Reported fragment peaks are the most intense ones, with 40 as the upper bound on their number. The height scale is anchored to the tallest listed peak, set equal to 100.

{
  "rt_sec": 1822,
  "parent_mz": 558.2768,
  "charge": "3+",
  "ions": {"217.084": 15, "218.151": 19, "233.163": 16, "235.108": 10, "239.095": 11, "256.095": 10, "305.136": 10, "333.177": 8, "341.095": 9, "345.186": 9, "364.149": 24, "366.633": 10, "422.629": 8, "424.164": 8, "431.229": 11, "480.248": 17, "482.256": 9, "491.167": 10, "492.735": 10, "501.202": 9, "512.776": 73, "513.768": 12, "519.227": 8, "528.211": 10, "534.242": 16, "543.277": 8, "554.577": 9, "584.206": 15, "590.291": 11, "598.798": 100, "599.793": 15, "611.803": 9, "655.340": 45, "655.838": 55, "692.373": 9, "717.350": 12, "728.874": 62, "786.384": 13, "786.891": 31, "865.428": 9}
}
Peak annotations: {"217.08": "b2", "218.15": "y2", "333.18": "y3", "345.19": "TRS internal", "364.15": "b3", "480.25": "y4", "512.78": "y9^2", "590.29": "y11-17^2", "598.80": "y11^2", "655.34": "y12^2", "655.84": "y12^2 iso1", "728.87": "y13^2", "786.38": "y14^2"}
Putative peptide: TDFIGDTRSSIFDAK
Match probability: 99%
Close rivals: none
Elemental formula: C73H113N19O26
Monoisotopic mass: 1671.8104 Da
Precursor error: -1.1 ppm
Cleavages seen: 8 of 14
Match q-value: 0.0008
Termini: one end was not made by the enzyme
Stretches of unproven order: G5-D6, T7-I11, A14-K15

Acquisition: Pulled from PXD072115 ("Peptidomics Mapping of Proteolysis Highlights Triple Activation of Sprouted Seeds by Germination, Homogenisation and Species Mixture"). MS used: timsTOF Pro.